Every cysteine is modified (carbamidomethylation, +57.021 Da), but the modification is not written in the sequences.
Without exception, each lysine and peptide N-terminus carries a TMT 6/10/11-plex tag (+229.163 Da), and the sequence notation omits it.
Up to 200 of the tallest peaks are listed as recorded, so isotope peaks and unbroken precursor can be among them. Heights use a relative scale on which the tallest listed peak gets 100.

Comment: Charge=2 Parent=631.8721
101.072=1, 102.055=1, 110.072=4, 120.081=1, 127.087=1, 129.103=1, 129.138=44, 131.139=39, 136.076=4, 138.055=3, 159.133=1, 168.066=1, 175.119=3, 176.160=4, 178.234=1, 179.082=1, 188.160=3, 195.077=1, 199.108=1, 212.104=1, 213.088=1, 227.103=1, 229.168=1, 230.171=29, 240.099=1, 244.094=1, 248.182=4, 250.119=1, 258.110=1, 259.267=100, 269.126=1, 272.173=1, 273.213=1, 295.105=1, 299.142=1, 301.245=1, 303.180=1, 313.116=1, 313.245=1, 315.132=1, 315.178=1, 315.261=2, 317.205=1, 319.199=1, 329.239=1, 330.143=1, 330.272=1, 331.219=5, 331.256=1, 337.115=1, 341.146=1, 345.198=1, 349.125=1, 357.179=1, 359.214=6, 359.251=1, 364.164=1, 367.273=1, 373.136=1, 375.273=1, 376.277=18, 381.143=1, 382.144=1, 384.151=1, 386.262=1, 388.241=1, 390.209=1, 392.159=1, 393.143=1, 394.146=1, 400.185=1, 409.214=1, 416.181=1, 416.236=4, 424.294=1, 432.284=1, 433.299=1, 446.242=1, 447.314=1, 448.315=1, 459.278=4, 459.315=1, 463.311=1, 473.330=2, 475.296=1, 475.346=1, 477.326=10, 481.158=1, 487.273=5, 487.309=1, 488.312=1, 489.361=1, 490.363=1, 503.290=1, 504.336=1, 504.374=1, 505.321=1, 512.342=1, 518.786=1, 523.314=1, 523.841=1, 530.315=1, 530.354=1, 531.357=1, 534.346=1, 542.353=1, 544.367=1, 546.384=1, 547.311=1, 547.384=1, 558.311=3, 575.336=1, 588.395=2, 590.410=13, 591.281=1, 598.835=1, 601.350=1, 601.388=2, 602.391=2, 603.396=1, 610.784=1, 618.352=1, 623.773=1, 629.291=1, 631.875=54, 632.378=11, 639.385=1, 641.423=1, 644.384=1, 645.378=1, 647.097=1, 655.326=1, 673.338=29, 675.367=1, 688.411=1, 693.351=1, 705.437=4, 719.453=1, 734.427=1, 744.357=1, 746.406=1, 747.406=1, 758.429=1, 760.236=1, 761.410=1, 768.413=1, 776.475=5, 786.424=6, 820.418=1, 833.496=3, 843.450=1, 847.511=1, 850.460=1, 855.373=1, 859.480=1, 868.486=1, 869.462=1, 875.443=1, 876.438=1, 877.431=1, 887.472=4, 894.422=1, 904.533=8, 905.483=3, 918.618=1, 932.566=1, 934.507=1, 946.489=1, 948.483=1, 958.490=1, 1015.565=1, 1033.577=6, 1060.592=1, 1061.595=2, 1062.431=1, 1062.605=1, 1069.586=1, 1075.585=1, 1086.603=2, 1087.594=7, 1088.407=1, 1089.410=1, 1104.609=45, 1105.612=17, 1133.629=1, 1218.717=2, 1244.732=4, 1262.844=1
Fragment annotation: 102.06 = imm. E, 129.14 = tag reporter, 131.14 = tag reporter, 230.17 = cleaved tag, 258.11 = internal AAD, 315.13 = internal GAAD, 331.22 = a1, 359.21 = b1, 359.25 = y1-NH3, 376.28 = y1, 388.24 = a2, 416.24 = b2, 459.28 = a3, 459.32 = y2-H2O, 477.33 = y2, 487.27 = b3, 530.32 = a4, 558.31 = b4, 590.41 = y3, 631.88 = precursor 2+, 632.38 = precursor 2+ 13C, 655.33 = b5-H2O, 673.34 = b5, 688.41 = y4-NH3, 705.44 = y4, 758.43 = a6, 768.41 = b6-H2O, 776.48 = y5, 786.42 = b6, 847.51 = y6, 859.48 = a7, 869.46 = b7-H2O, 887.47 = b7, 904.53 = y7
Match: EGAADITK - very high
Formula: C49[13C]8H97N11[15N]2O18
Theoretical neutral mass: 1261.7284 Da
Mass error: +1.0 ppm
Matched intensity: 51%
Cleavages seen: 7 of 7
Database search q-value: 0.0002
From protein: Penicillin-binding protein 3 (pbpC, P42971)
Residues the ladder does not order: none

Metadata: Species of origin: Bacillus subtilis PY79. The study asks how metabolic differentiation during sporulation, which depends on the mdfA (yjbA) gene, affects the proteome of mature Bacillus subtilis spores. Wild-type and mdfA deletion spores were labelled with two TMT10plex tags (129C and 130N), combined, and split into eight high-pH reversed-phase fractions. Conditions of this sample: strain: PY79; material: mature spores; extract: high pH reversed-phase peptide fraction; fraction: 1. The peptides come from proteins digested with trypsin. Data acquired on Orbitrap Fusion.